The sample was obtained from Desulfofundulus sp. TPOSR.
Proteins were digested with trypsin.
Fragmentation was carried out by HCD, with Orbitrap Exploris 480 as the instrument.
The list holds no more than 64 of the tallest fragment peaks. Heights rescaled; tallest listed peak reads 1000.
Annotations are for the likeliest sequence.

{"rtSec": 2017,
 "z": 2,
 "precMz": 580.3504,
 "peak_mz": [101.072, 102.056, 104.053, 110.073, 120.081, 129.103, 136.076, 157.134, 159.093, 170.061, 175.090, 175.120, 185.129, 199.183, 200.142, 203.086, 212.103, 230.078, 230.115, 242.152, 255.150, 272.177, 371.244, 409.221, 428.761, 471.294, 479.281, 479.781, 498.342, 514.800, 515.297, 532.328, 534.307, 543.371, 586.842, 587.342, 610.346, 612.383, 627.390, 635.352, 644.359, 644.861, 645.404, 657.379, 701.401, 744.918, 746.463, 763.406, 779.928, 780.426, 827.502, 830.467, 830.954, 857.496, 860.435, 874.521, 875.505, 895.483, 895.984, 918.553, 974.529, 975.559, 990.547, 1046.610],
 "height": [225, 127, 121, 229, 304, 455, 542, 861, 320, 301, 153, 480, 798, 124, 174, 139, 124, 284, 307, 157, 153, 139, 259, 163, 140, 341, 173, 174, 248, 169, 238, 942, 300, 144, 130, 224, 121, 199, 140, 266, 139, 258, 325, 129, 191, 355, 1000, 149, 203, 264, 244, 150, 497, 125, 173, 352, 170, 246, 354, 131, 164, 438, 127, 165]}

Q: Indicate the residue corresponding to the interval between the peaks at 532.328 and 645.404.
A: The gap comes to 113.076. The residue that fits is leucine or isoleucine (L/I), residue mass 113.084.

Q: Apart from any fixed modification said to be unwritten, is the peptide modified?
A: No, none.

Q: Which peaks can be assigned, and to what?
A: y1 = 175.12 | y4 = 532.33 | y5 = 645.40 | y6 = 746.46 | y7 = 874.52 | y8 = 975.56 | y9 = 1046.61 | b2 = 185.13 | y4-NH3 = 515.30 | y7-NH3 = 857.50 | y7-H2O 2+ = 428.76 | y8-H2O 2+ = 479.28 | y8-NH3 2+ = 479.78 | y9-H2O 2+ = 514.80 | b6-H2O = 610.35 | a2 = 157.13 | immonium Q = 101.07 | immonium F = 120.08

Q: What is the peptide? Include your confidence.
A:
1) IATQTLPFLR (confidence 0.99)

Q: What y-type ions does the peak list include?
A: y1, y4, y5, y6, y7, y8 and y9.

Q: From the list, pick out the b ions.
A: b2.